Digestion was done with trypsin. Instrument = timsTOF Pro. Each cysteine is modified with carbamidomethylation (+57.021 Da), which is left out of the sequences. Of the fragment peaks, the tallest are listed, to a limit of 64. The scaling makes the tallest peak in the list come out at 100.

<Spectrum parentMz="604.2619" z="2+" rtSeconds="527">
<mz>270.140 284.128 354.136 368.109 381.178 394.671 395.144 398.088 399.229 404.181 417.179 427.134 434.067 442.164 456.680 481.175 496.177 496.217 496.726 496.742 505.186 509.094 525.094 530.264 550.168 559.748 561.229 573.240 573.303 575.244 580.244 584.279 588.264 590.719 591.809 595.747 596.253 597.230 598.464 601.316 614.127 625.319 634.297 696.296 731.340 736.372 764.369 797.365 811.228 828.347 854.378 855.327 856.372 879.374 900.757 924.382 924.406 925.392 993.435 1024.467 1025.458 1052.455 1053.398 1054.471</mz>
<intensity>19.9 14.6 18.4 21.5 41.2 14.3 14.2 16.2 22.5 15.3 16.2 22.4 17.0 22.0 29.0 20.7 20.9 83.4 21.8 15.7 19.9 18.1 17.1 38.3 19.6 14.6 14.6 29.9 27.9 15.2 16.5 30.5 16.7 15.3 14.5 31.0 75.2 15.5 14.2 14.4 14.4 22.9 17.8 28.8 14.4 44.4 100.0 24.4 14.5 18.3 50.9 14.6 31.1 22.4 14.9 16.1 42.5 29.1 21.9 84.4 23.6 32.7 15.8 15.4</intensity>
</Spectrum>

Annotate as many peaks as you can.
y2 +QH 284.128
b3 +RLE 399.229
b4 +M 530.264
b5 +A 601.316
b6 +Y 764.369
b7 +C 924.406
b8 +Q 1052.455
y3-17 427.134
b5-17 584.279
a6 736.372
a8 1024.467
prec-17^2+ 595.747

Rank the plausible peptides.
RLEMAYCQH (95%)

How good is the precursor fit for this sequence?
Calculation gives m/z 604.2710, hence an error of -15.0 ppm.